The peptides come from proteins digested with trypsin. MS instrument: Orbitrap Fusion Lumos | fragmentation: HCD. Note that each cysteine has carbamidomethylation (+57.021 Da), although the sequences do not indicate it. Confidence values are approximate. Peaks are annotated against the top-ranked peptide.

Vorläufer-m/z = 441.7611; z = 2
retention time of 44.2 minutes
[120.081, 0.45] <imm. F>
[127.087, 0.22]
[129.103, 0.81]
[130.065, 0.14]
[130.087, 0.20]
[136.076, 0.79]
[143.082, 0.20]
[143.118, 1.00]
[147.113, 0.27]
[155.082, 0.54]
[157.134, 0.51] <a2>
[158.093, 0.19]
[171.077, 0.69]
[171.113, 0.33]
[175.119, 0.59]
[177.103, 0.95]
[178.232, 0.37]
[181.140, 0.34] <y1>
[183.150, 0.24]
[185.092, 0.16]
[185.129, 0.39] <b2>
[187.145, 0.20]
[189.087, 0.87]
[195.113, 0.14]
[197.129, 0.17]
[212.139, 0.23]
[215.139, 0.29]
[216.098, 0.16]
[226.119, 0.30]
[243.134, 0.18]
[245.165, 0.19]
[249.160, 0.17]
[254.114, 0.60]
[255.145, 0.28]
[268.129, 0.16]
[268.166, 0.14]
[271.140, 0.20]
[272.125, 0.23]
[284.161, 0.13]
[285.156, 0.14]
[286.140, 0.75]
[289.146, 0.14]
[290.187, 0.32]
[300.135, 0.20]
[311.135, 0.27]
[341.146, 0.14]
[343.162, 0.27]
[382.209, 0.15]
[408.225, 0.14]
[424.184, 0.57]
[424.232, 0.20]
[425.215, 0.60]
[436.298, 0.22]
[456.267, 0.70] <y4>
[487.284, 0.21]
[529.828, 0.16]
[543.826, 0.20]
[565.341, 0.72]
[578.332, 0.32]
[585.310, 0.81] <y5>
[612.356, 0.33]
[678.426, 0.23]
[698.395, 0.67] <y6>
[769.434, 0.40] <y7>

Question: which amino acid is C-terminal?
R, that is, arginine.

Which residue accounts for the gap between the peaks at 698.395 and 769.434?
That is a gap of 71.039, so it matches alanine (A) (residue mass 71.037).

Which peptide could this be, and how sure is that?
LAIEAGFR[Label:13C(6)] - firm

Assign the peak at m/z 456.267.
The ion y4 accounts for m/z 456.267: the last 4 residues (AGFR), charge 1+.